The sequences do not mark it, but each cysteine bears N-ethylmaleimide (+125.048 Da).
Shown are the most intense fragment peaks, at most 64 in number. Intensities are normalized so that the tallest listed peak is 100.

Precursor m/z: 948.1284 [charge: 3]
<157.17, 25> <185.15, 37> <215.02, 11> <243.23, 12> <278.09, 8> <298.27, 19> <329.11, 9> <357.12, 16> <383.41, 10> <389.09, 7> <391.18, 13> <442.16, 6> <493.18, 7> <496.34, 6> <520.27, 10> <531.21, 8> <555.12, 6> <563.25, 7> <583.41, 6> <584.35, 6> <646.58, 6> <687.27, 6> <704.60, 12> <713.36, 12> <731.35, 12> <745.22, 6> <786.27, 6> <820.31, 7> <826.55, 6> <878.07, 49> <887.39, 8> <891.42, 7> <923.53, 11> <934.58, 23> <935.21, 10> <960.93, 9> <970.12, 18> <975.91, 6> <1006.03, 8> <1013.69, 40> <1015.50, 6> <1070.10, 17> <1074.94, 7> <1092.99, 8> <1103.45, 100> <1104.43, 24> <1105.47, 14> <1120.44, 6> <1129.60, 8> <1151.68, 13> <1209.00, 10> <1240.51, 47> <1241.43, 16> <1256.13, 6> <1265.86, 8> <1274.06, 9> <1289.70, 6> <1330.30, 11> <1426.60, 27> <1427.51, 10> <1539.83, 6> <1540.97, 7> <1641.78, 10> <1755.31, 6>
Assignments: 1103.45 is y7 | 1240.51 is y8 | 1426.60 is y9 | 1539.83 is y10 | 878.07 is y12++ | 934.58 is y13++ | 970.12 is y14++ | 1013.69 is y15++ | 1070.10 is y16++ | 1151.68 is y17++ | 1209.00 is y18++ | 185.15 is b2 | 298.27 is b3 | 960.93 is y14-H2O++ | 687.27 is b6-NH3 | 887.39 is b8-NH3 | 157.17 is a2 | 1104.43 is y7 13C | 1241.43 is y8 13C | 1427.51 is y9 13C
Shortlist: {"AILENYISALNTLWHPECFVCR": "secure"}
Theoretical neutral mass: 2841.3618 Da | Order not fixed by the main ion series: A1-I2, N11-T12, P16-R22

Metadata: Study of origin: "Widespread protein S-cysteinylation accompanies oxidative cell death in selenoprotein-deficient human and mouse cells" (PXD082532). Organisms in this study: Homo sapiens and Mus musculus. Conditions of this sample: extract: in-gel tryptic digest. Peptides were produced with trypsin as the protease. Which instrument and fragmentation? Orbitrap Fusion Lumos and HCD. MS2 resolution: low (0.5 m/z tolerance).